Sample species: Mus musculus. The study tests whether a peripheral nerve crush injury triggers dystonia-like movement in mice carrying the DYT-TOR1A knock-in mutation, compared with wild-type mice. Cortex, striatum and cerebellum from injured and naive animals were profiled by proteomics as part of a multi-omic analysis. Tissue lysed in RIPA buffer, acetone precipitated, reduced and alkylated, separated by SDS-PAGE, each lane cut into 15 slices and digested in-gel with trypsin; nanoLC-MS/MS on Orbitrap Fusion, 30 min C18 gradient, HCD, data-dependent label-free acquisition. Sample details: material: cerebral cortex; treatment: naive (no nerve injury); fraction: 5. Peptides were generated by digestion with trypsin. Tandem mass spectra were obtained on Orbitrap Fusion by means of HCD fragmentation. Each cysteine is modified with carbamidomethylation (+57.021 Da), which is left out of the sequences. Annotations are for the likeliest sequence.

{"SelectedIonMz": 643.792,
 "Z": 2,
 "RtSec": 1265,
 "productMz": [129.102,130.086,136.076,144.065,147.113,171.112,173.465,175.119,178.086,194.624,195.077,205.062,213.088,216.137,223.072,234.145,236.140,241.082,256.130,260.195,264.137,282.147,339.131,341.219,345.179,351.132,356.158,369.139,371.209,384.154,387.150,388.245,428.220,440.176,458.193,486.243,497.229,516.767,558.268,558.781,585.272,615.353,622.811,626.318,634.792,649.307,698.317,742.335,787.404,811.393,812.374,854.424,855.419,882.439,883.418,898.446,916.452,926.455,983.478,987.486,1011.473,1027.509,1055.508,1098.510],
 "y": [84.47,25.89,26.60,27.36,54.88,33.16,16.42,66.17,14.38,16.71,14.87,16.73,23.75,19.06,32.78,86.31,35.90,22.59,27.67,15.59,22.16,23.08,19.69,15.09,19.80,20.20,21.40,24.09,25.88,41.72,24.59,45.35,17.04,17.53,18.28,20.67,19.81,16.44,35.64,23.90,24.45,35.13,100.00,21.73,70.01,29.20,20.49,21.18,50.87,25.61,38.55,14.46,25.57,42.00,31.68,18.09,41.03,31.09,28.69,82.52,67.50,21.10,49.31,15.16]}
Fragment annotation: y1 175.12, y3 388.25, y9^2+ 558.27, b3 387.15, b4 458.19, y3-NH3 371.21, y4-NH3 486.24, y5-NH3 649.31, y6-H2O 811.39, y6-NH3 812.37, y7-H2O 882.44, y7-NH3 883.42, y8-NH3 1011.47, y9-NH3 1098.51, b2-H2O 241.08, b3-H2O 369.14, b4-H2O 440.18, a1 144.07, p-H2O^2+ 634.79, Imm-Y 136.08
Best match: [+42.0106]-ESQAYYDGRR - very likely, 85% or something unlisted - long shot, 15%
Modified residues: acetylation on the N-terminus
Molecular formula: C54H79N17O20
Calculated monoisotopic mass: 1285.5687 Da
Share of listed intensity explained: 33%
Bonds covered: 5 of 9